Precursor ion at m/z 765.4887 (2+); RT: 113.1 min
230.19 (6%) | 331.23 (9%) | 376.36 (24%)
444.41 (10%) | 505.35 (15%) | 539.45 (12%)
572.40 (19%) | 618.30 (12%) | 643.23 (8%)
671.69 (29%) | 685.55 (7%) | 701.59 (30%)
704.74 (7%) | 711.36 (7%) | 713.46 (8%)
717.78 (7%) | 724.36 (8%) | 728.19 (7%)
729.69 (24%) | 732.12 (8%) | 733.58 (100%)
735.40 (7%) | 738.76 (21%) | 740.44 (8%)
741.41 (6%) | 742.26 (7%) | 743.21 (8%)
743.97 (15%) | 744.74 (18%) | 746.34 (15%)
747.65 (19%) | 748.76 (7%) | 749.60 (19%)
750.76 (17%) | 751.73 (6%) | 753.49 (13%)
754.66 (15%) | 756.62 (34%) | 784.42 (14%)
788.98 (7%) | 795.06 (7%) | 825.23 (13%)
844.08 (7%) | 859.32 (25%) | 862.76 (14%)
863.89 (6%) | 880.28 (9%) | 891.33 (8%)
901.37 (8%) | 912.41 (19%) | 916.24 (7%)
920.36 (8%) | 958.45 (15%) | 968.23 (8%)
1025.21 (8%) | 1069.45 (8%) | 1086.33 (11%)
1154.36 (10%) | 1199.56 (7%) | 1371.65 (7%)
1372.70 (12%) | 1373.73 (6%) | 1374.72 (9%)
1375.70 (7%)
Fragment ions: 376.36 -> y1, 505.35 -> y2, 618.30 -> y3, 746.34 -> y4, 859.32 -> y5, 958.45 -> y6, 1199.56 -> y8, 331.23 -> b1, 444.41 -> b2, 572.40 -> b3, 784.42 -> b5, 912.41 -> b6, 1154.36 -> b8, 756.62 -> prec-H2O²⁺
Leading candidate: (+229.16)-TIQVLQIEK(+229.16) [99%]
Modifications: a TMT 6/10/11-plex tag on the N-terminus and a TMT 6/10/11-plex tag on K9; Precursor error: +2.2 ppm; Explained intensity: 27%; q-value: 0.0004; Source protein: Thyroid receptor-interacting protein 11 (TRIP11, Q15643); Organism: Homo sapiens

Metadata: The sample was obtained from Homo sapiens. Experimental condition: run type: fraction series; material: hiPSC-derived pancreatic endocrine cells and adult pancreatic islets (mixed in TMT pool); extract: basic pH reversed-phase peptide fraction. Digestion of the proteins employed trypsin. Fragmentation was carried out by CID, with Orbitrap Fusion as the instrument. Fragment masses are of low resolution, good to about 0.5 m/z.